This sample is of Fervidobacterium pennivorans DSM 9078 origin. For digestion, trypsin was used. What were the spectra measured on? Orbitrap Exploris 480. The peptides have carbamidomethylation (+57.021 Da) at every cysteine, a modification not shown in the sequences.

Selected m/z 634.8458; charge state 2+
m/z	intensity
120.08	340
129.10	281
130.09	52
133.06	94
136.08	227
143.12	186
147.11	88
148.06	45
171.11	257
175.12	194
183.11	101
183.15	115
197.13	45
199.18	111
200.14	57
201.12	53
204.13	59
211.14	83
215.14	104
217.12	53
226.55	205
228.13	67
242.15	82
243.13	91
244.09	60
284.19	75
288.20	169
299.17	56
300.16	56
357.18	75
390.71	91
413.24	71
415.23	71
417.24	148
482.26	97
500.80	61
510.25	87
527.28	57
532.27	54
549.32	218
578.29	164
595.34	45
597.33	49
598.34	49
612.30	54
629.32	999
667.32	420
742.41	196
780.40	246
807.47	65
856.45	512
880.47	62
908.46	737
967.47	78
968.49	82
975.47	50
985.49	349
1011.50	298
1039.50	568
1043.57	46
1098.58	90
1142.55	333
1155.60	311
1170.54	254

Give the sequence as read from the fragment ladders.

Precursor at m/z 634.8458 and 2+, hence neutral mass 1267.677 Da.

y series, C-terminal residue first, counted from water plus a proton (19.018):
y1 175.12: +156.10 = R
y2 288.20: +113.08 = L/I
y3 417.24: +129.04 = E
y4 532.27: +115.03 = D
y5 629.32: +97.05 = P
y6 742.41: +113.09 = L/I
y7 856.45: +114.04 = N
y8 985.49: +129.04 = E
y9 1098.58: +113.09 = L/I
y10 1155.60: +57.02 = G
From the last y ion up to MH+: 113.08 = L/I

From the N-terminus, the b series, with one proton (1.007) as its origin:
b2 171.11: +170.10 = a gap that fits A + V, or G + L/I (order open)
b3 284.19: +113.08 = L/I
b4 413.24: +129.05 = E
b5 527.28: +114.04 = N

IGLENLPDELR is the matched peptide, and its calculated mass is 1267.677 Da. The steps do not tell L from I, so the letters chosen there are not shown by the ladders.

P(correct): 0.99
Explained peaks:
| m/z | ion |
|---|---|
| 175.12 | y1 |
| 288.20 | y2 |
| 417.24 | y3 |
| 532.27 | y4 |
| 629.32 | y5 |
| 742.41 | y6 |
| 856.45 | y7 |
| 985.49 | y8 |
| 1098.58 | y9 |
| 1155.60 | y10 |
| 171.11 | b2 |
| 284.19 | b3 |
| 413.24 | b4 |
| 527.28 | b5 |
| 612.30 | y5-NH3 |
| 510.25 | b5-NH3 |
| 143.12 | a2 |
| 300.16 | internal GLE |
| 357.18 | internal LEN |